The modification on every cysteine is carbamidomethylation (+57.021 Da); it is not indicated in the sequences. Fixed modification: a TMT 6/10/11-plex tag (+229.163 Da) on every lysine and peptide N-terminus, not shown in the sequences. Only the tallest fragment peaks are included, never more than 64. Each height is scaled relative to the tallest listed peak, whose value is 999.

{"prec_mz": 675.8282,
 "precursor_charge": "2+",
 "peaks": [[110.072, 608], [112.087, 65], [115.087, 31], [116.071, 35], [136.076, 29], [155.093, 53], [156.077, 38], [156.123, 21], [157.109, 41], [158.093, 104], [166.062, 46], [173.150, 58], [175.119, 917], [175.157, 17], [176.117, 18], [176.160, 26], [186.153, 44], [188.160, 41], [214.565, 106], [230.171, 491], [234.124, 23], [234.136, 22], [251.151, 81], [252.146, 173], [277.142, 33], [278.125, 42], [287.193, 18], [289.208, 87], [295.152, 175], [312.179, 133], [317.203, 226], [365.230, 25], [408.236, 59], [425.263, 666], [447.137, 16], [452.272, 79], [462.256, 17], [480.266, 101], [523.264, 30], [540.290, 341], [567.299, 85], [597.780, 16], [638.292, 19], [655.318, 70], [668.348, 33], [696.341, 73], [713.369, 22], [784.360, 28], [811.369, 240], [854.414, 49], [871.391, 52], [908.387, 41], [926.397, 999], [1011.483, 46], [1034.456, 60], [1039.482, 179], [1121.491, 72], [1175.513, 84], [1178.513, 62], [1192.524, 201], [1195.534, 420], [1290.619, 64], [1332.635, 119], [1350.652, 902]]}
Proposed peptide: SYSEDDIHR
Chance of being right: 99%
Mods: only the fixed ones | Formula: C54[13C]4H88N15[15N]O21 | Explained intensity: 78% | Bonds covered: 8 of 8 | Order not fixed by the main ion series: none
Identified fragments: {"immonium H": 110.072, "immonium R-NH3": 112.087, "immonium Y": 136.076, "y1-H2O": 157.109, "y1-NH3": 158.093, "y1": 175.119, "whole tag": 230.171, "internal-IH": 251.151, "a1": 289.208, "y2-NH3": 295.152, "y2": 312.179, "b1": 317.203, "y3-NH3": 408.236, "y3": 425.263, "internal-SEDD": 447.137, "a2": 452.272, "b2-H2O": 462.256, "b2": 480.266, "y4-NH3": 523.264, "y4": 540.290, "b3": 567.299, "y5-NH3": 638.292, "y5": 655.318, "a4": 668.348, "b4": 696.341, "y6": 784.360, "b5": 811.369, "y7": 871.391, "b6-H2O": 908.387, "b6": 926.397, "a7": 1011.483, "y8": 1034.456, "b7": 1039.482, "precursor": 1350.652}

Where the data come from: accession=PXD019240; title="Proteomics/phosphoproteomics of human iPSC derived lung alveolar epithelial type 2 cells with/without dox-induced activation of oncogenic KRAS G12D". The biological material was derived from Homo sapiens. Recorded for this sample: strain: iPSC line with NKX2-1 GFP and SFTPC tdTomato reporters; material: iPSC-derived alveolar epithelial type 2 cells; genotype: doxycycline-inducible KRAS G12D in AAVS1; extract: whole proteome; tmt mix: doxycycline vs vehicle. Protein digestion was performed with trypsin. What were the spectra measured on? Q Exactive HF-X. Where isotope peaks gave a fragment's charge, it was converted to its singly charged m/z.